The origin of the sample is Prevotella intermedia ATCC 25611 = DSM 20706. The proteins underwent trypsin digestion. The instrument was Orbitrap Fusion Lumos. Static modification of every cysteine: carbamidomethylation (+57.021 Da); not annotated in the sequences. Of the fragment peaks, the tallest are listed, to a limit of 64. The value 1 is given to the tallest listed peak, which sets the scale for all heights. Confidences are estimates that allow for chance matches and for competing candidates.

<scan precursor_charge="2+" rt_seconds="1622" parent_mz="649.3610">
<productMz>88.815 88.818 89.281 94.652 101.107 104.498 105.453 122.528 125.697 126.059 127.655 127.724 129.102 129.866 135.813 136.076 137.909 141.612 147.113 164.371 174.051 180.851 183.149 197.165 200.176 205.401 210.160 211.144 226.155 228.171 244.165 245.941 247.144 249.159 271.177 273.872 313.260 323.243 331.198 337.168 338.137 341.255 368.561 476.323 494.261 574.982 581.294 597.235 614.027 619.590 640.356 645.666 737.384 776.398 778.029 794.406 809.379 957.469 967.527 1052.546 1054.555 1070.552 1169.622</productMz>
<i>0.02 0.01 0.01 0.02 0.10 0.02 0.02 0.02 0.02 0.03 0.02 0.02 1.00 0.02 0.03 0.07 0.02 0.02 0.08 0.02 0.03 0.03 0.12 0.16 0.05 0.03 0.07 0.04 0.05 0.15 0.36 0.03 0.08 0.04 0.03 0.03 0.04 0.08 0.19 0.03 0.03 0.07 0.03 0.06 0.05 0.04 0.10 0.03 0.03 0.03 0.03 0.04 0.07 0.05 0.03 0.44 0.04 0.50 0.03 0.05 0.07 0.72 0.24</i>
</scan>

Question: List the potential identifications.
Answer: KVLYGGVSYSPK (99%)

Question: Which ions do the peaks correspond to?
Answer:
129.10: y1-H2O
1070.55: y10
957.47: y9
794.41: y8
244.17: y2
1169.62: y11
331.20: y3
228.17: b2
101.11: a1
581.29: y5
323.24: b3-H2O
147.11: y1
210.16: b2-H2O
341.26: b3
737.38: y7
1054.56: b10
136.08: imm. Y
226.16: y2-H2O
200.18: a2
1052.55: y10-H2O
494.26: y4
776.40: y8-H2O
313.26: a3
211.14: b2-NH3
967.53: b9
338.14: int SYS
640.36: p-H2O²⁺

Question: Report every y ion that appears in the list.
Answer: y1, y2, y3, y4, y5, y7, y8, y9, y10 and y11.

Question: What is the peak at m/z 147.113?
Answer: Ion: y1. m/z: 147.113. Corresponds to the last residue (K), charge 1+.

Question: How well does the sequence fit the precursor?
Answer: The calculated m/z equals 649.3612; accordingly, the error equals -0.3 ppm.

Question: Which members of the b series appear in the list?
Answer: b2, b3, b9 and b10.